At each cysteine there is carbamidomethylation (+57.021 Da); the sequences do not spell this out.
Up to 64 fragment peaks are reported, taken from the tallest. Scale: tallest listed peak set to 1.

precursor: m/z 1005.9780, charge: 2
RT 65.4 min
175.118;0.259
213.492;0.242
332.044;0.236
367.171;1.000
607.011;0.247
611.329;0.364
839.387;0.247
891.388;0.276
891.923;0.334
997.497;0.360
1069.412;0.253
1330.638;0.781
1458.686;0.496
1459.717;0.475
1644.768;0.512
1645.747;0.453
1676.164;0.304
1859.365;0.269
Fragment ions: y1 175.118, b3 367.171, y5 611.329, y9 997.497, y12 1330.638, y13 1458.686, y14 1644.768
Likeliest peptide: TQHWQTMTTAVDAAFFR [0.90]
Modified residues: none
Molecular formula: C90H131N25O26S
Mass error: -0.2 ppm
Share of listed intensity explained: 53%
Bond coverage: 6 of 16
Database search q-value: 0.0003
Protein match: Nephrocystin 3-like N-terminal domain-containing protein (ASPBRDRAFT_162737, A0A1L9U5M6)
Species: Aspergillus brasiliensis

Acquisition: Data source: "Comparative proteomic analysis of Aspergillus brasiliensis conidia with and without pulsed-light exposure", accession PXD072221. Sample source (organism): Aspergillus brasiliensis CBS 101740. Protease: trypsin. The instrument was Q Exactive HF.